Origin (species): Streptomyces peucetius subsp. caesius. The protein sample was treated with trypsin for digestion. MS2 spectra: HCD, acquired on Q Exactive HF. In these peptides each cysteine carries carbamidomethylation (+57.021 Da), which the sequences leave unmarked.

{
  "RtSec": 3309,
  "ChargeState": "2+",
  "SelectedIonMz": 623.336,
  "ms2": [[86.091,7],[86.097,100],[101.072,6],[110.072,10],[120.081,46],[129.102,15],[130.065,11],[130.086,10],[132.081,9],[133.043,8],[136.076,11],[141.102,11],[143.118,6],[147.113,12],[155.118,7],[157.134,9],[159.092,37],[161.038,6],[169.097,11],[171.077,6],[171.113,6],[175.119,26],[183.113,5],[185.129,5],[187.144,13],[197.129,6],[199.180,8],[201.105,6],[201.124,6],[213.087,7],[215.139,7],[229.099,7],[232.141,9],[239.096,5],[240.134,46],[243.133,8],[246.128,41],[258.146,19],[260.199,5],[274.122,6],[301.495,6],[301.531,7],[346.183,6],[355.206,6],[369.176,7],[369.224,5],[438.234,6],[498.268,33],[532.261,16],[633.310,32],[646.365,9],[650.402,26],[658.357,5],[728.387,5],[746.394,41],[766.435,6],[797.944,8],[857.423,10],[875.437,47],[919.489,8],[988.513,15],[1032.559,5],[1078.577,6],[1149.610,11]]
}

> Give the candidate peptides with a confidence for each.
GSLLELTWNGR
Confidence: firm, 99%

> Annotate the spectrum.
86.10 is L/I immonium, 159.09 is W immonium, 175.12 is y1, 183.11 is int. SL-H2O, 187.14 is int. LT-CO, 197.13 is int. LT-H2O, 201.12 is int. SL, 215.14 is int. LT, 232.14 is y2, 240.13 is b3-H2O, 243.13 is int. LE, 258.15 is b3, 346.18 is y3, 532.26 is y4, 633.31 is y5, 728.39 is y6-H2O, 746.39 is y6, 857.42 is y7-H2O, 875.44 is y7, 988.51 is y8